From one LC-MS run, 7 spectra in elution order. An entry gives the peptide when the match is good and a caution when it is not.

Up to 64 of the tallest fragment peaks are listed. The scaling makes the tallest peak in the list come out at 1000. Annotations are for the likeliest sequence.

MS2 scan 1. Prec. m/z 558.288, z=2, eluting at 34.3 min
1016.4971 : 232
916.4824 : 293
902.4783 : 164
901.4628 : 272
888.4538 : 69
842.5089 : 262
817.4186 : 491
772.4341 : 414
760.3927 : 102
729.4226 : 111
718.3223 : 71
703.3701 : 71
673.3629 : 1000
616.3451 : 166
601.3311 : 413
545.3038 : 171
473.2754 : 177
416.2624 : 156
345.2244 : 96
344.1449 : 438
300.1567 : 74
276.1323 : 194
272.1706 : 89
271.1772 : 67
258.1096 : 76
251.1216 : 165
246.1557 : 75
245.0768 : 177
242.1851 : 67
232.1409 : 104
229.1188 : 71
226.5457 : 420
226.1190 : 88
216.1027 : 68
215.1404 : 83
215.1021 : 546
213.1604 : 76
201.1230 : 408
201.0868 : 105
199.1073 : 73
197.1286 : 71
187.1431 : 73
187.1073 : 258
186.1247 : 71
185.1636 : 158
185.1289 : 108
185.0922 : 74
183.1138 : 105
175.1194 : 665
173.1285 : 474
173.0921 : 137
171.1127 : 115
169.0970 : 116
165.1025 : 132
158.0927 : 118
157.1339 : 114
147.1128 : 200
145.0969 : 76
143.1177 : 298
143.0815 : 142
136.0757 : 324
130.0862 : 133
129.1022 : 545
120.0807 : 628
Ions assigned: 673.3629 y7+ | 175.1194 y1+ | 215.1021 b2+ | 344.1449 b3+ | 772.4341 y8+ | 901.4628 y9+ | 187.1073 a2+ | 1016.4971 y10+ | 616.3451 y6+ | 416.2624 y4+ | 158.0927 y1-NH3+ | 232.1409 y2+ | 345.2244 y3+ | 258.1096 int(GGE(+14.02)) | 300.1567 y6-NH3++ | 216.1027 b2+ iso1
Candidate sequences: {"VDEVGGE(+14.02)ALGR": 0.70}

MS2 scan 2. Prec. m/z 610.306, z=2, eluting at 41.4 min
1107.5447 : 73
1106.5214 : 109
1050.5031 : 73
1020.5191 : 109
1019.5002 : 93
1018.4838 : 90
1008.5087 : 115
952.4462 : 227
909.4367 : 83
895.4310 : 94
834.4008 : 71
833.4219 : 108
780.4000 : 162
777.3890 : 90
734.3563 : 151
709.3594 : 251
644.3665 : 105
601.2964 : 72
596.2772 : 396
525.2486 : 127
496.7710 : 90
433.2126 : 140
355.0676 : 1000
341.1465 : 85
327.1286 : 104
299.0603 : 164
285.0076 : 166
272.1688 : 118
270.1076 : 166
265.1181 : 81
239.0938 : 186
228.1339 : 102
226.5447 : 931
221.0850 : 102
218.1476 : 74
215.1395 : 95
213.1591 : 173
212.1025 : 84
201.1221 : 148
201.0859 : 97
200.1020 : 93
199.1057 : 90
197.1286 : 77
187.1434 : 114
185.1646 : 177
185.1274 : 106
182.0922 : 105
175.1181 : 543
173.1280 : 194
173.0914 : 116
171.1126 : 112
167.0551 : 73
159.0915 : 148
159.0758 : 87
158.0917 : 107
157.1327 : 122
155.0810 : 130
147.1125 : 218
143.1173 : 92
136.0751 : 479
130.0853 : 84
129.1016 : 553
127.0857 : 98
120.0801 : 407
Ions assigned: 175.1181 y1+ | 136.0751 Y immonium | 596.2772 y6+ | 709.3594 y7+ | 952.4462 y10+ | 270.1076 int(PGD) | 780.4000 y8+ | 433.2126 y5+ | 525.2486 y11++ | 171.1126 b2+ | 1106.5214 y12+ | 158.0917 y1-NH3+ | 327.1286 int(GPGD) | 895.4310 y9+ | 143.1173 a2+ | 341.1465 int(PGDA) | 212.1025 int(GPG) | 601.2964 prec-H2O++
Candidate sequences: {"IGPGDAIYGGGSR": 0.99}
Modified residues: none; Peptide ends: one end was not made by the enzyme

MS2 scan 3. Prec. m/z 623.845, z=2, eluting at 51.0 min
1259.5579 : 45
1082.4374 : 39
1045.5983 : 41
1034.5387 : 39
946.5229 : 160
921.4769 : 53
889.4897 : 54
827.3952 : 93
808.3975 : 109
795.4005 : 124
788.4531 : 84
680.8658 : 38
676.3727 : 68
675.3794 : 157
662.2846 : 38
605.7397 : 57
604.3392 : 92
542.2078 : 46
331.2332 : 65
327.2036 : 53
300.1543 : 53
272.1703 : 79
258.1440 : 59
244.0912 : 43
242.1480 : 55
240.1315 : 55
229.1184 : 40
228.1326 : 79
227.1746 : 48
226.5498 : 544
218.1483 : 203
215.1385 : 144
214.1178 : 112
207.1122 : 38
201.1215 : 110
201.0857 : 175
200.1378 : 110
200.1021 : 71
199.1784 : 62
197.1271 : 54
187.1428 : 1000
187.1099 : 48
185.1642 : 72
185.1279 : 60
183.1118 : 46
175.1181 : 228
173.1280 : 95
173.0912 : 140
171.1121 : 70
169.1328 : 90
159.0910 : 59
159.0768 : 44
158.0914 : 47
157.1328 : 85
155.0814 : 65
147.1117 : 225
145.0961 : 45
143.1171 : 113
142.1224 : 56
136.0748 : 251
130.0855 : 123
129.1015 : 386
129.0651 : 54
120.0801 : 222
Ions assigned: 175.1181 y1+ | 201.0857 b2+ | 946.5229 y10+ | 675.3794 y7+ | 173.0912 a2+ | 604.3392 y6+ | 788.4531 y8+ | 300.1543 b3+ | 158.0914 y1-NH3+ | 1045.5983 y11+
Candidate sequences: {"AEVGTLATSLAGR via the M+1 peak": 0.95, "LGEGTIAITASGR via the M+1 peak": 0.05}
More than one peptide fits the precursor and some of the fragments.
Modified residues: none

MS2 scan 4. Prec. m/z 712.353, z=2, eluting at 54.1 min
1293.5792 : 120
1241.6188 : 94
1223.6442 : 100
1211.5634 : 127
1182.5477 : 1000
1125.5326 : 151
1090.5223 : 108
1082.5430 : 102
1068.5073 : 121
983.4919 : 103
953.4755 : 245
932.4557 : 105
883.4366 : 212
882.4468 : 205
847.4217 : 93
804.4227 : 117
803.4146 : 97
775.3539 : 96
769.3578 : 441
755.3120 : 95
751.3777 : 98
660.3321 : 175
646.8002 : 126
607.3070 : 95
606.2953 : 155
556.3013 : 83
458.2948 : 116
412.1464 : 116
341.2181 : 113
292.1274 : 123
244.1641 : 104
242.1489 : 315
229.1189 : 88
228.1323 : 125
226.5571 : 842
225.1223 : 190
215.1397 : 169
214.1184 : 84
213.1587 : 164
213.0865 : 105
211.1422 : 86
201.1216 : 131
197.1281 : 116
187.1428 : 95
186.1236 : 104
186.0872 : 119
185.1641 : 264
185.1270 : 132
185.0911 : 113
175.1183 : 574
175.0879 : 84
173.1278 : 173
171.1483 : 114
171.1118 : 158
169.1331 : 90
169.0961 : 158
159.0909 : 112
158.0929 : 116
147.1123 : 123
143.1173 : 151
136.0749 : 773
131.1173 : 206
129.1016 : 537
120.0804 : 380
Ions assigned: 1182.5477 y11+ | 136.0749 Y immonium | 175.1183 y1+ | 769.3578 y6+ | 242.1489 b2+ | 953.4755 y8+ | 882.4468 y7+ | 225.1223 b2-NH3+ | 606.2953 y5+ | 1125.5326 y10+ | 646.8002 y12-H2O++ | 1068.5073 y9+ | 1293.5792 y12-NH3+ | 158.0929 y1-NH3+ | 159.0909 W immonium
Candidate sequences: {"IQGGDAIYASSWR": 0.99}
Modified residues: none; Peptide ends: one end was not made by the enzyme

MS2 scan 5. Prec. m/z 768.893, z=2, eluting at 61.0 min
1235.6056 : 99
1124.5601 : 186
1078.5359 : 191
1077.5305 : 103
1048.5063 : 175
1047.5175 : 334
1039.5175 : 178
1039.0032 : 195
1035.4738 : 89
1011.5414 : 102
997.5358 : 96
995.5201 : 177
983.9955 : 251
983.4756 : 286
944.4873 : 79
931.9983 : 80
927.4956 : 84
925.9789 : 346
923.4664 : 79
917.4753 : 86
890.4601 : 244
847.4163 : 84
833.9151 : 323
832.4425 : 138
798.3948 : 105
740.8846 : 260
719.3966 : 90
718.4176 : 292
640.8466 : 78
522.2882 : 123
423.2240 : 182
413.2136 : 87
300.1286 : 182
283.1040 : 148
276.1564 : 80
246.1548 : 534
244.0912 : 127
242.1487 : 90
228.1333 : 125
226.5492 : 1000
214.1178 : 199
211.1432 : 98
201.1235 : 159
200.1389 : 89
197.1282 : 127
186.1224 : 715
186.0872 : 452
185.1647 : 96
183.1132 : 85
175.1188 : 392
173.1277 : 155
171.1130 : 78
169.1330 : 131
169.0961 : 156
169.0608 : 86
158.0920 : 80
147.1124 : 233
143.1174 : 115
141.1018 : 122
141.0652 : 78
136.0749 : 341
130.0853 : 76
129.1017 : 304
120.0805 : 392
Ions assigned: 186.0872 b2+ | 120.0805 F immonium | 136.0749 Y immonium | 129.1017 y1-H2O+ | 718.4176 y6+ | 147.1124 y1+ | 1124.5601 y9+ | 300.1286 b3+ | 423.2240 y3+ | 995.5201 y8+ | 283.1040 b3-NH3+ | 832.4425 y7+ | 522.2882 y4+ | 413.2136 b4+ | 169.0608 b2-NH3+ | 158.0920 a2+ | 276.1564 y2+ | 130.0853 y1-NH3+
Candidate sequences: {"ANNLQ(+0.98)YNPVVFEK": 0.90}
Modified residues: deamidation on Q5

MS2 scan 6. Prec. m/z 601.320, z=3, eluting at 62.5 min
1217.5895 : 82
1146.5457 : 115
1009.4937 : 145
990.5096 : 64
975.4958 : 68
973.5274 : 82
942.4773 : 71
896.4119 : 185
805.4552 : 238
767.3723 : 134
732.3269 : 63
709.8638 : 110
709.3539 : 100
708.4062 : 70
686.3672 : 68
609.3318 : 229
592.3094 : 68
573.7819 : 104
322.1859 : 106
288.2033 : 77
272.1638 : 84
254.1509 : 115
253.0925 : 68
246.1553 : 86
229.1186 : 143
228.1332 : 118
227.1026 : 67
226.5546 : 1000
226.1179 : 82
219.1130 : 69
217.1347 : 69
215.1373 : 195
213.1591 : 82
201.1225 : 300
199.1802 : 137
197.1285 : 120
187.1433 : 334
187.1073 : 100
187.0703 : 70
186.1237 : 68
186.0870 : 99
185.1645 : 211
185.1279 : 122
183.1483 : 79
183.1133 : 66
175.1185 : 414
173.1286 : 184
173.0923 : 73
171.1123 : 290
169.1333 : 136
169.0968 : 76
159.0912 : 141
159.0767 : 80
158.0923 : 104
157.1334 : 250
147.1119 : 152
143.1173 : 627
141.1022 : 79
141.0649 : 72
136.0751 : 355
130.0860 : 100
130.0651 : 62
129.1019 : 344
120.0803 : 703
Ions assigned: 143.1173 a2+ | 175.1185 y1+ | 136.0751 Y immonium | 171.1123 b2+ | 1009.4937 y8+ | 767.3723 y6+ | 1146.5457 y9+ | 254.1509 b3-H2O+ | 322.1859 int(IAH) | 573.7819 y9++ | 158.0923 y1-NH3+ | 709.3539 y12++ | 246.1553 y2+ | 272.1638 b3+ | 1217.5895 y10+
Candidate sequences: {"GITISIAHVE(+14.02)YQTEAR": 0.40}

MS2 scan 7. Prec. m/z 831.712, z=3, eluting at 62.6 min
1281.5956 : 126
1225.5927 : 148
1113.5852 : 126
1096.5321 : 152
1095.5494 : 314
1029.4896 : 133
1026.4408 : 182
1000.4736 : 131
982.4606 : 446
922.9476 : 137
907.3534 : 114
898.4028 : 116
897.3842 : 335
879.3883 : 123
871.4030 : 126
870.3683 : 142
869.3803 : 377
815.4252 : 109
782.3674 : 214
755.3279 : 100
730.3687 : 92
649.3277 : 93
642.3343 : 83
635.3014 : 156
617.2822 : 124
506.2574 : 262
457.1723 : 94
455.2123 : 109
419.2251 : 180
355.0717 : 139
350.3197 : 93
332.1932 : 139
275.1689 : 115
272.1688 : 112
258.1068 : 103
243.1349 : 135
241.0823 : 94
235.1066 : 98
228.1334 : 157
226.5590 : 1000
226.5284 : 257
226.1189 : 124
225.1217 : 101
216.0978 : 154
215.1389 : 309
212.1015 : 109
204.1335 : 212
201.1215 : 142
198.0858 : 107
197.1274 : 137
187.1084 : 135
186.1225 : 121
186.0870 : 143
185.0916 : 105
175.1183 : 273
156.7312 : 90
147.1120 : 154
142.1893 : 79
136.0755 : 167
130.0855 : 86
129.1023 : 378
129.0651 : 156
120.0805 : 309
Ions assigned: 982.4606 b8-H2O+ | 129.1023 y1-H2O+ | 869.3803 b7-H2O+ | 897.3842 y9+ | 1095.5494 b9-H2O+ | 120.0805 F immonium | 215.1389 a2+ | 506.2574 y6+ | 782.3674 y8+ | 204.1335 y2+ | 1026.4408 y10+ | 419.2251 y5+ | 136.0755 Y immonium | 228.1334 int(NL) | 635.3014 y7+ | 129.0651 int(GA) | 147.1120 y1+ | 216.0978 int(SGA) | 1096.5321 b9-NH3+ | 1225.5927 b10-NH3+ | 186.0870 int(GAG) | 870.3683 b7-NH3+ | 332.1932 y4+ | 243.1349 b2+ | 187.1084 y2-NH3+ | 1000.4736 b8+ | 1281.5956 b11-H2O+ | 617.2822 y7-H2O+ | 879.3883 y9-H2O+ | 186.1225 y2-H2O+ | 275.1689 y3+ | 455.2123 b4-H2O+ | 198.0858 int(SGA-H2O) | 225.1217 b2-H2O+ | 755.3279 b6-H2O+ | 241.0823 int(Q(-17.03)E) | 130.0855 y1-NH3+
Candidate sequences: {"EIETYHNLLEGGQ(-17.03)EDFESSGAGK": 0.35}

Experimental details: Sample conditions: material: tomb wall material. Digestion enzyme: trypsin. The mass spectrometer was Orbitrap Exploris 480.